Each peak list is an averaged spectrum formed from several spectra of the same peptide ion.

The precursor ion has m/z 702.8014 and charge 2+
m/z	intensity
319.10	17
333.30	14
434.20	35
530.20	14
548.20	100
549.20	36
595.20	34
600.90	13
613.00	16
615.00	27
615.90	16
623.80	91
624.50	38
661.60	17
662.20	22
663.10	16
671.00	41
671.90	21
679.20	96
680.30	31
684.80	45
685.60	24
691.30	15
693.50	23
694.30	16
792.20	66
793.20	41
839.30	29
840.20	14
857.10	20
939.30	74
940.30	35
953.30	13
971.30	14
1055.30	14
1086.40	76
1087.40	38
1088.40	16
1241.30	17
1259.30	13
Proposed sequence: TGC(+57.02)FM(+15.99)LMNTGEK
Estimated probability: 99%
Modifications: carbamidomethylation on C3 and oxidation on M5 | Molecular formula: C57H93N15O20S3 | Order not fixed by the main ion series: T1-G2, T9-K12
Ions assigned:
* 319.10 = b3
* 434.20 = y4
* 530.20 = y5-H2O
* 548.20 = y5
* 549.20 = y5 M+1
* 595.20 = b5-H2O
* 613.00 = b5
* 623.80 = y10 2+
* 662.20 = y6-NH3
* 679.20 = y6
* 680.30 = y6 M+1
* 792.20 = y7
* 793.20 = y7 M+1
* 839.30 = b7-H2O
* 840.20 = b7-H2O M+1
* 857.10 = b7
* 939.30 = y8
* 940.30 = y8 M+1
* 953.30 = b8-H2O
* 971.30 = b8
* 1055.30 = b9-NH3
* 1086.40 = y9
* 1087.40 = y9 M+1
* 1241.30 = b11-NH3

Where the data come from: Taxon: Escherichia coli. MS2 fragmentation method: CID. Fragment masses are of low resolution, good to about 0.5 m/z.